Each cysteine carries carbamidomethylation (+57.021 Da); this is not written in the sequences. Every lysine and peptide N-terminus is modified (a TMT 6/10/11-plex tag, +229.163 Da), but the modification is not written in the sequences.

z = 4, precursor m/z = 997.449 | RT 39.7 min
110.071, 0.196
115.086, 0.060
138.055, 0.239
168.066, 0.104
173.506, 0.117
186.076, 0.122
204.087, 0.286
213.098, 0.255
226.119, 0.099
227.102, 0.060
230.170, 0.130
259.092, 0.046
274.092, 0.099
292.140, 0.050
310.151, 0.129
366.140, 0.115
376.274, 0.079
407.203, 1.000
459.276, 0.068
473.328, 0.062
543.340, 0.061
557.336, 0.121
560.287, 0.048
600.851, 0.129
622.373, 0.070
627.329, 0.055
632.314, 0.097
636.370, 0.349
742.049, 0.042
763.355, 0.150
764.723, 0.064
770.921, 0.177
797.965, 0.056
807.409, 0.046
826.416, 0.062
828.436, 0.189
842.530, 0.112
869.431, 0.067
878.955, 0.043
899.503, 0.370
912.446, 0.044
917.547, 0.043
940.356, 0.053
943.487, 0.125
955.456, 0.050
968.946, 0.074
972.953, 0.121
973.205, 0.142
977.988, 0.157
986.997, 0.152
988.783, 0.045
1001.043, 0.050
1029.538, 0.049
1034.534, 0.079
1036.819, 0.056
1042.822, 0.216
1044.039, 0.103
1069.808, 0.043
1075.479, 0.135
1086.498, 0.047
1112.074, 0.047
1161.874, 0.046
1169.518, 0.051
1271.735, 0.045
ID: GSGEKPVSAPGDDTESLHS[Phospho]QGEEEFDMPQPPHG
Estimated probability: 0.65
Competing matches: GSGEKPVSAPGDDTES[Phospho]LHSQGEEEFDMPQPPHG - 0.35
Neutral mass: 3985.767 Da
Fragment matches, assuming the first: {"407.20": "y4", "636.37": "b9(2+)", "213.10": "y2", "110.07": "imm. H", "828.44": "b13(2+)", "770.92": "b12(2+)", "977.99": "b16-H2O(2+)", "987.00": "b16(2+)", "763.36": "y7", "973.21": "p-H3PO4(4+)+i", "1075.48": "b26(3+)", "230.17": "intact tag", "600.85": "b8(2+)", "310.15": "y3", "943.49": "b15(2+)", "972.95": "p-H3PO4(4+)", "557.34": "b7(2+)", "226.12": "internal PQ", "632.31": "y6", "1034.53": "b17-H2O(2+)", "459.28": "b5(2+)", "292.14": "y3-H2O", "560.29": "b4", "1112.07": "b18(2+)", "259.09": "internal EE", "1271.74": "b9", "878.96": "b14(2+)", "917.55": "b5"}

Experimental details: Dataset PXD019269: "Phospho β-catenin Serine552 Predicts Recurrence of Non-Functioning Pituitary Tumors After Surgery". The biological source of the sample is Homo sapiens. The peptides result from digestion with trypsin. Spectra were acquired by HCD fragmentation; the instrument was LTQ Orbitrap.